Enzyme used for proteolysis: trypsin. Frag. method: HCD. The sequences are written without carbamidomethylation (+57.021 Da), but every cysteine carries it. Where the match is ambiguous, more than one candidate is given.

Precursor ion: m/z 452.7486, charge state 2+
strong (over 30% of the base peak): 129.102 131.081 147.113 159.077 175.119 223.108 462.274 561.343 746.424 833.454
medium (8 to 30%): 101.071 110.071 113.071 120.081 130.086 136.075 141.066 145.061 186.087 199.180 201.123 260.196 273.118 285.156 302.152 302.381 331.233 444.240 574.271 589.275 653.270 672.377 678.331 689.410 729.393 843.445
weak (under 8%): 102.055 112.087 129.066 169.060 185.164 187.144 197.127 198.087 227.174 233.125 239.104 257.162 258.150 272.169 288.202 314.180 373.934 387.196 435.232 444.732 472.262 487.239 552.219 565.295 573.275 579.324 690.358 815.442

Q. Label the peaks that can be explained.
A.
m/z 147.113: y1
m/z 260.196: y2
m/z 331.233: y3
m/z 462.274: y4
m/z 561.343: y5
m/z 746.424: y7
m/z 833.454: y8
m/z 159.077: b2
m/z 574.271: b6
m/z 129.102: y1-18
m/z 130.086: y1-17
m/z 672.377: y6-17
m/z 729.393: y7-17
m/z 815.442: y8-18
m/z 141.066: b2-18
m/z 198.087: b3-18
m/z 131.081: a2
m/z 444.240: p-17^2
m/z 145.061: internal SG
m/z 186.087: internal GQ
m/z 273.118: internal SGQ
m/z 285.156: internal GQV
m/z 302.152: internal VMA
m/z 101.071: imm(Q)

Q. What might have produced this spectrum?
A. ASGQVMALK (0.99)

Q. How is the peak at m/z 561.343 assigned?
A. At m/z 561.343 the ion is y5, which denotes the last 5 residues (VMALK), charge 1+.

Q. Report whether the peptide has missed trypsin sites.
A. No site was missed.